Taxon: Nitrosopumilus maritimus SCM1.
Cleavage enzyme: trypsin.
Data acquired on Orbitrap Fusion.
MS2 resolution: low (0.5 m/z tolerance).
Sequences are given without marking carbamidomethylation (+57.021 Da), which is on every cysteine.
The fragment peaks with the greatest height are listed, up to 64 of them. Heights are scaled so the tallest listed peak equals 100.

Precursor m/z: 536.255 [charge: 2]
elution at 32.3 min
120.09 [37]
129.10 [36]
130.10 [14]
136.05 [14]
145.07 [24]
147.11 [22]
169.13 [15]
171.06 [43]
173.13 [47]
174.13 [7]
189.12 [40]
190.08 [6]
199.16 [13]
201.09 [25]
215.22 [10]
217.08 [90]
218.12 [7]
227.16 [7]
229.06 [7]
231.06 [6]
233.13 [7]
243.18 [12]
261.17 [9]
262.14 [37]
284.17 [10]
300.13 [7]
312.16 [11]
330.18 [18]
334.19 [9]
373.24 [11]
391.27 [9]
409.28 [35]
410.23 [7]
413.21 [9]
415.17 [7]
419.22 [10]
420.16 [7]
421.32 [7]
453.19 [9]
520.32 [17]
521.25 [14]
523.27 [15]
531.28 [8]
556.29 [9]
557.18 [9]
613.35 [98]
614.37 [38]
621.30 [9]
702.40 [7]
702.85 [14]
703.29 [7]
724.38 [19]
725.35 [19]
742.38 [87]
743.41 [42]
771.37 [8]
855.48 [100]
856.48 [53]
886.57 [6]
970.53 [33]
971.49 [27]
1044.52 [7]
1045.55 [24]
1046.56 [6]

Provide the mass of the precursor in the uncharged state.
A neutral mass of 1070.495 Da follows from (m/z − 1.00728) × 2.

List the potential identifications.
TDLEGFFDK
P(correct): 99%

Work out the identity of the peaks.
{"y1+": 147.11, "y2+": 262.14, "y3+": 409.28, "y4+": 556.29, "y5+": 613.35, "y6+": 742.38, "y7+": 855.48, "y8+": 970.53, "b2+": 217.08, "b3+": 330.18, "y1-H2O+": 129.10, "y3-H2O+": 391.27, "y6-H2O+": 724.38, "b2-H2O+": 199.16, "b3-H2O+": 312.16, "a2+": 189.12, "imm F": 120.09, "y3+ M+1": 410.23, "y5+ M+1": 614.37, "y6+ M+1": 743.41, "y7+ M+1": 856.48}